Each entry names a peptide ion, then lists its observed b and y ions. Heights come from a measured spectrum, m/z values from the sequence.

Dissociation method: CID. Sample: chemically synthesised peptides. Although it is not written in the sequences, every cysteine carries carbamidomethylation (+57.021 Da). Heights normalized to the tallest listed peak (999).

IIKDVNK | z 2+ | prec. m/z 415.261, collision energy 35
147.113 20 y1
227.175 324 b2
235.652 2 b4²⁺
238.129 2 y4²⁺
261.156 43 y2
285.186 3 b5²⁺
302.177 10 y5²⁺
342.208 5 b6²⁺
355.270 9 b3
358.719 17 y6²⁺
470.297 3 b4
475.251 5 y4
569.366 116 b5
603.346 999 y5
683.409 35 b6
716.430 40 y6

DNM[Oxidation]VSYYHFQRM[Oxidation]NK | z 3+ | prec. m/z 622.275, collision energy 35
230.077 45 b2
261.156 13 y2
346.679 2 y5²⁺
377.113 159 b3
408.191 3 y3
420.213 22 y6²⁺
476.181 48 b4
488.743 34 y7²⁺
513.703 19 b8²⁺
563.213 14 b5
564.292 14 y4
570.274 70 y8²⁺
651.806 145 y9²⁺
692.351 6 y5
695.322 999 y10²⁺
726.276 4 b6
729.317 8 b11²⁺
744.856 795 y11²⁺
802.835 3 b12²⁺
818.374 452 y12²⁺
839.419 16 y6
859.856 21 b13²⁺
889.340 5 b7
976.478 1 y7
1026.399 6 b8
1139.542 1 y8
1173.467 1 b9

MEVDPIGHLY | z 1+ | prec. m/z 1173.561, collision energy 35
360.159 2 b3
432.224 47 y3
475.186 9 b4
489.246 94 y4
572.238 4 b5
602.330 16 y5
685.323 17 b6
699.382 640 y6
742.344 41 b7
814.409 93 y7
879.403 577 b8
913.478 100 y8
992.487 999 b9
1042.520 12 y9

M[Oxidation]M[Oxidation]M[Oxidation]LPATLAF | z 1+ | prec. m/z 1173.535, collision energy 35
442.113 106 b3
451.255 5 y4
522.292 1 y5
555.198 364 b4
619.345 465 y6
652.250 12 b5
723.287 207 b6
732.429 126 y7
824.335 249 b7
879.464 59 y8
937.419 991 b8
1008.456 999 b9
1026.500 19 y9

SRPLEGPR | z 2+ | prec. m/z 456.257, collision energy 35
175.119 183 y1
229.622 9 y4²⁺
244.140 291 b2
272.172 116 y2
286.164 94 y5²⁺
292.164 32 b5²⁺
329.193 838 y3
334.690 135 y6²⁺
341.193 94 b3
369.201 91 b7²⁺
458.236 16 y4
571.320 41 y5
583.320 789 b5
640.341 149 b6
668.373 999 y6
737.394 103 b7
824.474 9 y7

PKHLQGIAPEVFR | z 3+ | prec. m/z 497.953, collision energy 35
175.119 19 y1
211.132 14 y3²⁺
226.155 32 b2
302.682 15 b5²⁺
322.187 51 y2
324.179 861 y5²⁺
331.193 32 b6²⁺
359.698 224 y6²⁺
363.214 16 b3
387.735 345 b7²⁺
416.240 10 y7²⁺
421.256 104 y3
423.253 952 b8²⁺
444.751 14 y8²⁺
471.780 46 b9²⁺
476.298 92 b4
508.780 7 y9²⁺
550.298 120 y4
565.322 20 y10²⁺
585.835 17 b11²⁺
604.357 58 b5
633.851 110 y11²⁺
647.351 999 y5
659.369 22 b12²⁺
661.378 23 b6
697.899 27 y12²⁺
718.388 280 y6
774.462 132 b7
831.472 21 y7
845.499 307 b8
888.494 47 y8
1016.552 4 y9
1170.663 1 b11

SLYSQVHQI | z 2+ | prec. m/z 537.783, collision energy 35
201.123 235 b2
260.160 24 y2
312.677 6 y5²⁺
356.193 5 y6²⁺
364.187 190 b3
397.219 395 y3
408.206 5 b7²⁺
437.725 917 y7²⁺
451.219 72 b4
472.235 105 b8²⁺
494.267 26 y8²⁺
496.288 484 y4
579.277 173 b5
624.346 134 y5
678.346 174 b6
711.378 528 y6
815.405 40 b7
874.442 999 y7
943.463 25 b8
987.526 1 y8

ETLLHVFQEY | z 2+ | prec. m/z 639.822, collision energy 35
182.081 69 y1
231.098 9 b2
297.666 1 b5²⁺
311.124 154 y2
344.182 23 b3
347.200 1 b6²⁺
411.693 61 y6²⁺
439.182 196 y3
457.266 21 b4
468.235 5 y7²⁺
484.764 135 b8²⁺
524.777 14 y8²⁺
549.285 999 b9²⁺
575.301 6 y9²⁺
586.251 128 y4
594.325 88 b5
685.319 59 y5
693.393 233 b6
822.378 601 y6
840.461 460 b7
935.462 52 y7
968.520 773 b8
1048.546 61 y8
1097.563 439 b9
1149.594 2 y9

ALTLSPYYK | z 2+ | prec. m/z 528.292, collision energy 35
185.128 231 b2
285.650 2 y4²⁺
286.176 198 b3
310.176 27 y2
329.166 1 y5²⁺
399.260 150 b4
436.232 446 y7²⁺
473.239 6 y3
486.292 109 b5
492.774 34 y8²⁺
570.292 209 y4
583.345 3 b6
657.324 738 y5
746.408 19 b7
770.408 304 y6
871.456 999 y7
909.472 70 b8
984.540 3 y8